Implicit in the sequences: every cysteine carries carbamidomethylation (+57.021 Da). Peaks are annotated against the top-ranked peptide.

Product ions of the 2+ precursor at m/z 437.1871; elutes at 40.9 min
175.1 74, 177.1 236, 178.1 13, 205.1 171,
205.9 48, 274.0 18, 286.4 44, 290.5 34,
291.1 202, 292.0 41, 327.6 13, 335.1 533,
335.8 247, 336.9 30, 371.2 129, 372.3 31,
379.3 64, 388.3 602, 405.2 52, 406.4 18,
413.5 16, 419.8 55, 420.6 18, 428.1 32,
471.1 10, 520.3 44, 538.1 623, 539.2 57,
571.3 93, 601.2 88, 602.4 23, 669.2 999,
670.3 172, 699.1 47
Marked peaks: 669.2 (y5); 538.1 (y4); 388.3 (precursor-H3PO4 2+); 335.1 (y5 2+); 177.1 (a2); 670.3 (y5 isotope); 205.1 (b2); 371.2 (y3); 571.3 (y5-H3PO4); 601.2 (b6-H3PO4); 175.1 (y1); 539.2 (y4 isotope); 405.2 (b4-H3PO4); 699.1 (b6); 428.1 (precursor-H2O 2+); 372.3 (y3 isotope); 602.4 (b6-H3PO4 isotope)
Candidate: GFMS[+79.9663]PVR
Chance of being right: 0.99
Modifications: phosphorylation on S4; Chemical formula: C35H57N10O12PS; Calculated mass: 872.3616 Da; Error: -2.2 ppm; Share of listed intensity explained: 81%; Backbone bonds with an ion: 4 of 6; Residues whose order the peaks leave open: G1-F2, P5-V6

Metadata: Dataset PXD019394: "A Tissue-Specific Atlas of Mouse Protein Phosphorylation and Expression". The sample is from Mus musculus. Sample details: run type: fraction series; material: testis; extract: phosphopeptides, SCX-IMAC enrichment; fraction: 4. Digestion enzyme: trypsin. Tandem mass spectra were obtained on LTQ Orbitrap by means of CID fragmentation. Fragments were measured at unit resolution, so match them within 0.5 m/z.